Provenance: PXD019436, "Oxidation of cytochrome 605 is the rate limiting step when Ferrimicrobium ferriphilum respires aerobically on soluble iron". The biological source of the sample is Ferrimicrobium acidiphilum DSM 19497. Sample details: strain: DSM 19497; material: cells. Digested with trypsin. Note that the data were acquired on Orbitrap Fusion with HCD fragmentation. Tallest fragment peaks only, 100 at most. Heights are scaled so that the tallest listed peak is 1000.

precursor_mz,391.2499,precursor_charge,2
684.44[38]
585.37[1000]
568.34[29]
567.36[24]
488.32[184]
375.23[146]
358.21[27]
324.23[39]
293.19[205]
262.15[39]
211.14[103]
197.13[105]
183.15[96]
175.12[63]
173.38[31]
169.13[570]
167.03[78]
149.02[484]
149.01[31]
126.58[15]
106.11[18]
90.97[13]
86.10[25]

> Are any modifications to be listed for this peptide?
Modifications to report: none.

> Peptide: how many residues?
7 residues.

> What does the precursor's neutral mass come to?
780.485 Da, obtained as 2 × (m/z − 1.00728).

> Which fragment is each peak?
y1 = 175.12; y2 = 262.15; y3 = 375.23; y4 = 488.32; y5 = 585.37; y5++ = 293.19; y6 = 684.44; b2 = 197.13; y3-NH3 = 358.21; y5-H2O = 567.36; y5-NH3 = 568.34; a2 = 169.13; int PL-CO = 183.15; int PL = 211.14; int PLL = 324.23; immonium L/I = 86.10

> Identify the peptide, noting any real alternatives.
PVPLLSR
Certainty: 0.99

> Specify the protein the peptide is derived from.
NADH-quinone oxidoreductase subunit M (nuoM, A0A0D8FWL1), residues 469 to 475.

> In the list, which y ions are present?
y1, y2, y3, y4, y5 and y6.